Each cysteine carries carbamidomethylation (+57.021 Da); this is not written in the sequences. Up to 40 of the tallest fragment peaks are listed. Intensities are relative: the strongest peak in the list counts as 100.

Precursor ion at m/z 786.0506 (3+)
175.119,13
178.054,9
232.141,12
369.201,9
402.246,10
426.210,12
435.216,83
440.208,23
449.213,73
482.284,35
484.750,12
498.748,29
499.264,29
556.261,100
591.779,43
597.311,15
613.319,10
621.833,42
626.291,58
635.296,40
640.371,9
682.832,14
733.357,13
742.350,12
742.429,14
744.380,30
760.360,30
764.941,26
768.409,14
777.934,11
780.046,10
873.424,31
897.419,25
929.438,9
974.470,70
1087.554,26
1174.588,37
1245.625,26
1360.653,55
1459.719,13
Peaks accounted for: 175.12 is y_1 +R; 232.14 is y_2 +G; 369.20 is y_3 +H; 482.28 is y_4 +L; 597.31 is y_5 +D; 744.38 is y_6 +F; 873.42 is y_7 +E; 974.47 is y_8 +T; 1087.55 is y_9 +L; 1174.59 is y_10 +S; 1245.63 is y_11 +A; 1360.65 is y_12 +D; 1459.72 is y_13 +V; 929.44 is y_17^2; 499.26 is b_4; 760.36 is b_7 +SSS; 897.42 is b_8 +H; 449.21 is b_8^2; 498.75 is b_9^2 +V; 556.26 is b_10^2 +D; 591.78 is b_11^2 +A; 635.30 is b_12^2 +S; 440.21 is b_8-H2O^2; 626.29 is b_12-H2O^2; 682.83 is b_13-H2O^2; 733.36 is b_14-H2O^2; 780.05 is p-H2O^3
Sequence: INRN[Deamidated]SSSHVDASLTEFDLHGR 0.80; or IN[Deamidated]RNSSSHVDASLTEFDLHGR 0.20
Organism: Candidatus Nitrospira

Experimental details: Organism: Candidatus Nitrospira inopinata. The sample was digested using trypsin. MS/MS on Q Exactive HF, fragmentation by HCD.